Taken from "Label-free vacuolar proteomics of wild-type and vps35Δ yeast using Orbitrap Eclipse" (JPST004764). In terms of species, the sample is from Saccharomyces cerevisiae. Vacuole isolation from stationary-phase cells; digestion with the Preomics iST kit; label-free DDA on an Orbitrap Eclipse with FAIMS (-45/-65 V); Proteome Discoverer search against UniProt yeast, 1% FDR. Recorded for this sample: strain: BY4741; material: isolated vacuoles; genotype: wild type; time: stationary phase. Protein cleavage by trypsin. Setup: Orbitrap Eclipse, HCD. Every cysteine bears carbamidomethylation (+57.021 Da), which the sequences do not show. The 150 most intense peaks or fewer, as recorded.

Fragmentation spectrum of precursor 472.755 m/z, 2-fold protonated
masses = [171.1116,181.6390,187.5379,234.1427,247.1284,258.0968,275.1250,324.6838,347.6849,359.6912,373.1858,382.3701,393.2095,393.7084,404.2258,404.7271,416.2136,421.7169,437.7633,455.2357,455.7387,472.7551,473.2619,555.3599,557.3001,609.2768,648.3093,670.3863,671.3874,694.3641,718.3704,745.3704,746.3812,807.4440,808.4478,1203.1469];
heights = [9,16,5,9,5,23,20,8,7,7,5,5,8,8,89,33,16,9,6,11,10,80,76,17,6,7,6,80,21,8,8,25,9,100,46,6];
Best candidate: HHDRPGLL
Conf.: 75%
Observed mass: 943.495 Da
What each peak is:
* 171.1116 = internal GL
* 247.1284 = a2
* 275.1250 = b2
* 404.2258 = y7++
* 404.7271 = y7++ M+1
* 472.7551 = p++
* 555.3599 = y5
* 670.3863 = y6
* 671.3874 = y6 M+1
* 807.4440 = y7
* 808.4478 = y7 M+1